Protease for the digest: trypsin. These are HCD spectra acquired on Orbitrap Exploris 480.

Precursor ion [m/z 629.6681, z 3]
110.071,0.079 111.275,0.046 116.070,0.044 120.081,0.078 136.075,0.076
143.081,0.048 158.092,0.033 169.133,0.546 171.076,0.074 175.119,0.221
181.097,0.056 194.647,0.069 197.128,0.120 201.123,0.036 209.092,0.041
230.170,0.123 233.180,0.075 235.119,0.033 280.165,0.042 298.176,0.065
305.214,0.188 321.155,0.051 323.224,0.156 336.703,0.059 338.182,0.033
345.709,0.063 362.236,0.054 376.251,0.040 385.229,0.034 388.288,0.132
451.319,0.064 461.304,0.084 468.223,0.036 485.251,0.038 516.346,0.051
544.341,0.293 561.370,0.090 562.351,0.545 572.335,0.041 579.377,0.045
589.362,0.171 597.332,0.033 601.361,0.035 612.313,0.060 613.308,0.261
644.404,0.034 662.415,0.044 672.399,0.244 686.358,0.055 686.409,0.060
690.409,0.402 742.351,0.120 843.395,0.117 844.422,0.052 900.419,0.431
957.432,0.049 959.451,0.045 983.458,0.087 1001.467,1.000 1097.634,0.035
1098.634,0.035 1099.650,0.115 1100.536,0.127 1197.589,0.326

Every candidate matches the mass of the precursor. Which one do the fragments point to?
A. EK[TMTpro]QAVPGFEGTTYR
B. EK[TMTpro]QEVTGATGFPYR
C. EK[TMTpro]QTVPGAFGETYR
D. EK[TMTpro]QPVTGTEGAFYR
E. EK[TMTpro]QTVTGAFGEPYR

EK[TMTpro]QPVTGTEGAFYR, labeled D. How many b and y ions does each candidate match? 6 for A, 7 for B, 8 for C, 13 for D and 6 for E.

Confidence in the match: 0.99
Fragment assignments:
  120.08 immonium F
  136.08 immonium Y
  158.09 y1-NH3
  169.13 internal-PV-CO
  175.12 y1
  197.13 internal-PV
  201.12 internal-VT
  280.17 internal-PVT-H2O
  298.18 internal-PVT
  305.21 intact tag
  321.16 y2-NH3
  336.70 b3-H2O²⁺
  338.18 y2
  345.71 b3²⁺
  385.23 b4-H2O²⁺
  468.22 y3-NH3
  485.25 y3
  544.34 b2-H2O
  561.37 internal-K[TMTpro]Q
  562.35 b2
  613.31 y5
  662.42 a3
  672.40 b3-H2O
  690.41 b3
  742.35 y6
  843.40 y7
  900.42 y8
  983.46 y9-H2O
  1001.47 y9
  1100.54 y10
  1197.59 y11